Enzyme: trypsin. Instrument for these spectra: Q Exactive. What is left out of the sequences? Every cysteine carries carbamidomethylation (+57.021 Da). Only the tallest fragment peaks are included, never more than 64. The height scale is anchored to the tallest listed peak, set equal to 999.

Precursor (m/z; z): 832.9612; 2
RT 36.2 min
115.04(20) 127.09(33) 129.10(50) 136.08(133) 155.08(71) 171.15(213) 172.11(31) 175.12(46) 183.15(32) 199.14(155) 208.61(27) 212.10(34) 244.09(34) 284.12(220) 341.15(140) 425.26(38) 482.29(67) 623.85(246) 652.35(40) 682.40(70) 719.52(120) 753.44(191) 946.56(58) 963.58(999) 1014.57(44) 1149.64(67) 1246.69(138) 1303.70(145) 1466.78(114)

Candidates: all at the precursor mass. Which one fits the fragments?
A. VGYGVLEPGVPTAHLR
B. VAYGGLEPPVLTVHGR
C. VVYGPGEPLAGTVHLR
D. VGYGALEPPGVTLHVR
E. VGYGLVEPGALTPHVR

VVYGPGEPLAGTVHLR (C).

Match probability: 99%
Fragment annotation: 127.09 GP-CO internal; 136.08 imm. Y; 155.08 GP internal; 171.15 a2; 175.12 y1; 199.14 b2; 212.10 GPG internal; 284.12 PGE internal; 341.15 GPGE internal; 425.26 y3; 482.29 y9 2+; 623.85 y12 2+; 682.40 y6; 753.44 y7; 963.58 y9; 1149.64 y11; 1246.69 y12; 1303.70 y13; 1466.78 y14